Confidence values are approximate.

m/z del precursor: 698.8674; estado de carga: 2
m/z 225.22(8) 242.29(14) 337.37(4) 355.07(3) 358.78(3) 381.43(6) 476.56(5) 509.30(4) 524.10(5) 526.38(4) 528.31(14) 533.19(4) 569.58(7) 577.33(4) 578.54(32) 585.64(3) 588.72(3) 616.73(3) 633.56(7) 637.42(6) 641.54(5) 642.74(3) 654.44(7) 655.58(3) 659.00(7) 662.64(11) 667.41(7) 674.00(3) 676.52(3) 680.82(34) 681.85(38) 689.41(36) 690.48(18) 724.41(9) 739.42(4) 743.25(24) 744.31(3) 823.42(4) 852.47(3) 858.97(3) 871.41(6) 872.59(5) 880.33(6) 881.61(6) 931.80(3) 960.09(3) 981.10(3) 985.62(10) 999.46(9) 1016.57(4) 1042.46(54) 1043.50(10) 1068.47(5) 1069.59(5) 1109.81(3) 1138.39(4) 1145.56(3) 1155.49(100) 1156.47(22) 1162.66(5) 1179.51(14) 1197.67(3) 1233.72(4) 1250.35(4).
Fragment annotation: 528.31 (y4), 743.25 (y6 +SQ), 871.41 (y7 +Q), 985.62 (y8 +N), 1042.46 (y9 +G), 1155.49 (y10 +L), 578.54 (y10++), 242.29 (b2 +LQ), 526.38 (b5 +LGN), 654.44 (b6 +Q), 1016.57 (b9 +SQF), 1179.51 (b10 +Y), 225.22 (b2-NH3), 337.37 (b3-H2O), 509.30 (b5-NH3), 637.42 (b6-NH3), 724.41 (b7-NH3), 852.47 (b8-NH3), 999.46 (b9-NH3), 1162.66 (b10-NH3), 1233.72 (b11-NH3), 689.41 (prec-H2O++), 655.58 (b6 M+1), 744.31 (y6 M+1), 1043.50 (y9 M+1), 1156.47 (y10 M+1)
Call: LQLGNQSQFYAK (very high, 99%)
Monoisotopic mass: 1395.7147 Da; Cleavages seen: 8 of 11; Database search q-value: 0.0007; Protein: Uncharacterized protein (M408DRAFT_66421, A0A0C2WX76)

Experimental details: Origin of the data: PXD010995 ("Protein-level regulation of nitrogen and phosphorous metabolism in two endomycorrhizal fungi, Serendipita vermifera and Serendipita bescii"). The sample derives from Serendipita vermifera MAFF 305830. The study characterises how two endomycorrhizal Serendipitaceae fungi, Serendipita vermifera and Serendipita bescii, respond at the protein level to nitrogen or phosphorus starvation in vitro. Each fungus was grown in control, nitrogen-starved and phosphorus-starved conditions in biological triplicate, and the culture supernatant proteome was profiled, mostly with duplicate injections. Digested with trypsin. Fragment masses are of low resolution, good to about 0.5 m/z.